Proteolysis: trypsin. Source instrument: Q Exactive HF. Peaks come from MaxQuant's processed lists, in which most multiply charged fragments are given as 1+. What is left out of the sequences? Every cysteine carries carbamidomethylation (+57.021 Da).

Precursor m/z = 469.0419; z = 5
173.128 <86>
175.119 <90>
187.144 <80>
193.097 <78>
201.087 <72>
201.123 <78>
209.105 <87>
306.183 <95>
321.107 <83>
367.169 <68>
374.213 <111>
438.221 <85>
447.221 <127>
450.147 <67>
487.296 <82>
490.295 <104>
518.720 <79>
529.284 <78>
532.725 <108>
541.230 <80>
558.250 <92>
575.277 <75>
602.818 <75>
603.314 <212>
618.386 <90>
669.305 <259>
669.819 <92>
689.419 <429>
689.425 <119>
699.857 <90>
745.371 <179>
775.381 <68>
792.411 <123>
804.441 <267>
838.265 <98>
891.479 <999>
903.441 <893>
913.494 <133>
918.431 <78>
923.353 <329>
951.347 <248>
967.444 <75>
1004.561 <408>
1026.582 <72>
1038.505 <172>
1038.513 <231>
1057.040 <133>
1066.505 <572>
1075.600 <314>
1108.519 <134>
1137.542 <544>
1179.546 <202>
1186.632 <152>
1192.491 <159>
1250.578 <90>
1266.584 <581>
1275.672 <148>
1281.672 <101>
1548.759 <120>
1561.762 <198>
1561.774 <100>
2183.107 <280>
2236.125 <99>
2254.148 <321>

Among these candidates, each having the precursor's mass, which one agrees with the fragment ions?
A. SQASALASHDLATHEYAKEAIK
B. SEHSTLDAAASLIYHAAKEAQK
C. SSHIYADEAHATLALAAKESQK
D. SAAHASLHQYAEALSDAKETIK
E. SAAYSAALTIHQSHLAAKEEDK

SAAHASLHQYAEALSDAKETIK, choice D.

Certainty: near certain, 99%
Interpreted peaks:
mz,ion
490.295,y4
618.386,y5
689.419,y6
804.441,y7
891.479,y8
1004.561,y9
1075.600,y10
602.818,y11^2+
1275.672,y12
2183.107,y20
2254.148,y21
367.169,b4
775.381,b8
903.441,b9
1066.505,b10
1137.542,b11
1266.584,b12
669.305,b13^2+
575.277,b17^3+
1186.632,y11-H2O
2236.125,y21-H2O
1038.513,a10
173.128,SL-CO internal
201.087,AE internal
201.123,SL internal
209.105,AH internal